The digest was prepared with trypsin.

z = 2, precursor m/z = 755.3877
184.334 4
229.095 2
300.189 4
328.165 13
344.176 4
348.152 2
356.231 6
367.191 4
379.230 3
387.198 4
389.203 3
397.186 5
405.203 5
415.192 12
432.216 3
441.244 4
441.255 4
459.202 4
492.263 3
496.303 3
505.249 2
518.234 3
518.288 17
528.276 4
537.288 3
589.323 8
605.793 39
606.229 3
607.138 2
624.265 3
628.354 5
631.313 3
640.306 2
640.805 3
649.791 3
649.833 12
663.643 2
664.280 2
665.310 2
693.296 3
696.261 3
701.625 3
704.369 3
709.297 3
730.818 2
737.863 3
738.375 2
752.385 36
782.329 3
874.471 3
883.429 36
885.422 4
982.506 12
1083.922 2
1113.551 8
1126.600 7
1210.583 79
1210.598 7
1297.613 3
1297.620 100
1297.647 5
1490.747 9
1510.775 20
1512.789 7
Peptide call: IVSPMVMYAITER (99%)
Elemental formula: C67H112N16O19S2
Monoisotopic mass: 1508.7731 Da
Precursor mass error: -8.1 ppm
Backbone bonds with an ion: 9 of 12
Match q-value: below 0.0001
Precursor neutral mass: 1508.761 Da
Residues whose order the peaks leave open: I1-V2, T11-R13
Interpreted peaks: 405.203 is y3, 518.288 is y4, 589.323 is y5, 752.385 is y6, 883.429 is y7, 982.506 is y8, 1113.551 is y9, 1210.598 is y10, 605.793 is y10++, 1297.620 is y11, 300.189 is b3, 528.276 is b5, 387.198 is y3-H2O, 640.306 is y11-H2O++, 640.805 is y11-NH3++, 379.230 is b4-H2O, 328.165 is internal PMV, 344.176 is internal ITE, 459.202 is internal PMVM